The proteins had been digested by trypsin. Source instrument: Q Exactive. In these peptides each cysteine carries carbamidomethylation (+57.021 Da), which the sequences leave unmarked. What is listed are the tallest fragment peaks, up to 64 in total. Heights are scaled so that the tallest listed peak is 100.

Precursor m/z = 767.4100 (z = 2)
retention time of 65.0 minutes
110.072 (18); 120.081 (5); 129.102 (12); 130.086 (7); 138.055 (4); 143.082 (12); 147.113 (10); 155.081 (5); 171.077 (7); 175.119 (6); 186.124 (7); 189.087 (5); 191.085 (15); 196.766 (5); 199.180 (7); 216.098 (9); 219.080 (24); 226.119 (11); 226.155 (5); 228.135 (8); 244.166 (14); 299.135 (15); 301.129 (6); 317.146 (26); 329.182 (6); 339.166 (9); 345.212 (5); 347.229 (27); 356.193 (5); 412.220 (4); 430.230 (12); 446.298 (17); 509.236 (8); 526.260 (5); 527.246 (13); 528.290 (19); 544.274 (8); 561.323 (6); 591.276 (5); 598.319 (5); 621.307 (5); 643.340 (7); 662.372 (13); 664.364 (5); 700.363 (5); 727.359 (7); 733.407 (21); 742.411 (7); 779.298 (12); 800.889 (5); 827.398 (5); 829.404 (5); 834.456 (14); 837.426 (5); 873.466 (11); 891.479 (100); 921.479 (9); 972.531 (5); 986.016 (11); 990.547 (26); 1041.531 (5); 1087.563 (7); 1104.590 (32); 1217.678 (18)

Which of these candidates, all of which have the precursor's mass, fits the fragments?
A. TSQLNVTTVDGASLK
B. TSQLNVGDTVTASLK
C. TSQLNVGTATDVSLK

Answer: C, TSQLNVGTATDVSLK. Matches (b and y ions) = 11 for A, 13 for B and 17 for C.

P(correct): 99%
Ions assigned: 129.10 y1-H2O | 130.09 y1-NH3 | 147.11 y1 | 171.08 b2-H2O | 189.09 b2 | 216.10 internal SQ | 228.14 internal LN | 299.14 b3-H2O | 317.15 b3 | 329.18 internal SQL | 347.23 y3 | 356.19 internal QLN | 412.22 b4-H2O | 430.23 b4 | 446.30 y4 | 526.26 b5-H2O | 527.25 b5-NH3 | 544.27 b5 | 561.32 y5 | 643.34 b6 | 662.37 y6 | 664.36 y13-H2O(2+) | 700.36 b7 | 733.41 y7 | 834.46 y8 | 873.47 y9-H2O | 891.48 y9 | 972.53 y10-H2O | 990.55 y10 | 1087.56 y11-NH3 | 1104.59 y11 | 1217.68 y12